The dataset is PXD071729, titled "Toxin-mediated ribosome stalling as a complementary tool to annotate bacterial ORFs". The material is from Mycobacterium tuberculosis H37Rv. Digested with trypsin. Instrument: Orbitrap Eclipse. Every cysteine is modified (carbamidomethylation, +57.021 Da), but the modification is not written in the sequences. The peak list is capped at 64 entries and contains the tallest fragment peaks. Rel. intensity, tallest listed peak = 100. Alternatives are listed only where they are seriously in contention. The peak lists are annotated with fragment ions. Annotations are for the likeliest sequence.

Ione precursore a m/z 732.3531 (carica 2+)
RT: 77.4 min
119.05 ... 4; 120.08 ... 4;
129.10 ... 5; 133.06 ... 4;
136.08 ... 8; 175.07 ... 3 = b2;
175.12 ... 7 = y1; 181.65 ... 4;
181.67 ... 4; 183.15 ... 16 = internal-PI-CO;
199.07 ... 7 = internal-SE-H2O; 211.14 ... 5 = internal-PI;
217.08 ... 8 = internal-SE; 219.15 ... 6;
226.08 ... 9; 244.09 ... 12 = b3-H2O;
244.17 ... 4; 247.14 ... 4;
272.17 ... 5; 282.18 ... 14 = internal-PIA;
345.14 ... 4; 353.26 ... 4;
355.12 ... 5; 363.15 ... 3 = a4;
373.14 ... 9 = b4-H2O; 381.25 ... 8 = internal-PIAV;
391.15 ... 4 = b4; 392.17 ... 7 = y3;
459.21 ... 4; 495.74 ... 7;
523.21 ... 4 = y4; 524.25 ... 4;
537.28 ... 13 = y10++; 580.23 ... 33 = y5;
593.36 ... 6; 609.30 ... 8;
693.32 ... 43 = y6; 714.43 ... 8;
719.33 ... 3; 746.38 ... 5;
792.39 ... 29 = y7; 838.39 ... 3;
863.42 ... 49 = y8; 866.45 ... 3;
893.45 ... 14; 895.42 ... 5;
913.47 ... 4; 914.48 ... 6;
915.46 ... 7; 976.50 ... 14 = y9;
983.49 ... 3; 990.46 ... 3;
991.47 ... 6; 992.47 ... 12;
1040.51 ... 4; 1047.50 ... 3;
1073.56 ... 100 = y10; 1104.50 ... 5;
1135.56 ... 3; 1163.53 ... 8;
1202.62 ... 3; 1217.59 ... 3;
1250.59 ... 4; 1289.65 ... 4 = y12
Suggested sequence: SSSEPIAVIGMGCR
Probability correct: 99%
Mods: only the fixed ones
Formula: C59H102N18O21S2
Theoretical neutral mass: 1462.6908 Da
Precursor error: +0.6 ppm
Intensity explained: 64%
Bonds covered: 10 of 13
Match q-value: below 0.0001
Protein: Phenolphthiocerol/phthiocerol polyketide synthase subunit C (ppsC, P96202)
Position in protein: 32-45
Organism: Mycobacterium tuberculosis
Neutral mass: 1462.692 Da